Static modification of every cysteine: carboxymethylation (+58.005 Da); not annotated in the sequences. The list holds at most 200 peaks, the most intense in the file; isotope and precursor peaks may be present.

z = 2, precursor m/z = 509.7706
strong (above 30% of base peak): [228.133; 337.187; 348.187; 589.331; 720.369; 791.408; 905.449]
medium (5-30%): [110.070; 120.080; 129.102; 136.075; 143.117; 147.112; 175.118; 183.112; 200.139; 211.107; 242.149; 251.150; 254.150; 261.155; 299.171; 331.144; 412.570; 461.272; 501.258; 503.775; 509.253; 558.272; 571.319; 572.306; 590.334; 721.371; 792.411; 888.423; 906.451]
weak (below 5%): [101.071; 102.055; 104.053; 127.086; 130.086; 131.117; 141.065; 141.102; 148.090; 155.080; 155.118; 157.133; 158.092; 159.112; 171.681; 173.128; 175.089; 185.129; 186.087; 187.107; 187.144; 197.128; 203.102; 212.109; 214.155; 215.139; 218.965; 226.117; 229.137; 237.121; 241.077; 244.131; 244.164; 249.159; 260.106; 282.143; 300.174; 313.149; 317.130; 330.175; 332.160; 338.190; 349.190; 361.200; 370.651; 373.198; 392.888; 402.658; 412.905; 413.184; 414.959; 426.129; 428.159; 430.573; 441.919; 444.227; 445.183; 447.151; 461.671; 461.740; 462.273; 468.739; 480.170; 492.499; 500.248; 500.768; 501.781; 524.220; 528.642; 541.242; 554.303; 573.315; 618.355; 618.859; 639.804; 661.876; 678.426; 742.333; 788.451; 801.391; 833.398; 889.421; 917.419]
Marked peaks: 791.408 -> y7, 905.449 -> y8, 228.133 -> b2, 720.369 -> y6, 589.331 -> y5, 348.187 -> y3, 792.411 -> y7 iso1, 461.272 -> y4, 299.171 -> b3, 906.451 -> y8 iso1, 129.102 -> y1-H2O, 211.107 -> b2-NH3, 572.306 -> y5-NH3, 261.155 -> y2, 147.112 -> y1, 888.423 -> y8-NH3, 721.371 -> y6 iso1, 558.272 -> b5, 200.139 -> a2, 331.144 -> internal-AMQ, 571.319 -> y5-H2O, 590.334 -> y5 iso1, 242.149 -> internal-QI, 501.258 -> p-NH3^2+, 413.184 -> b4-NH3, 260.106 -> internal-MQ, 444.227 -> y8-H2O^2+, 101.071 -> Q immonium, 445.183 -> internal-NAMQ, 186.087 -> internal-NA, 158.092 -> internal-NA-CO, 541.242 -> b5-NH3, 130.086 -> y1-NH3, 349.190 -> y3 iso1, 229.137 -> b2 iso1, 244.131 -> y2-NH3, 889.421 -> y8-NH3 iso1, 282.143 -> b3-NH3, 212.109 -> b2-NH3 iso1, 462.273 -> y4 iso1, 500.768 -> p-H2O^2+, 330.175 -> y3-H2O, 214.155 -> internal-QI-CO, 104.053 -> M immonium, 300.174 -> b3 iso1
Peptide matches: {"INAMQISNK": 0.99}
Molecular formula: C42H75N13O14S
Theoretical neutral mass: 1017.5277 Da
Share of listed intensity explained: 68%
Neutral mass: 1017.527 Da

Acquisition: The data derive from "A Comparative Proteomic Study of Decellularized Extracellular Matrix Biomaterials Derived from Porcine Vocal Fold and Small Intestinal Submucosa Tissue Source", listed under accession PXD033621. Sample source (organism): Sus scrofa. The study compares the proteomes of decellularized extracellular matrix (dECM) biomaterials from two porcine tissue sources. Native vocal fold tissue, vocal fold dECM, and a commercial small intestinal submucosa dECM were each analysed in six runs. The sample: material: vocal fold; treatment: decellularized. The proteins had been digested by trypsin. Instrument = Orbitrap Fusion.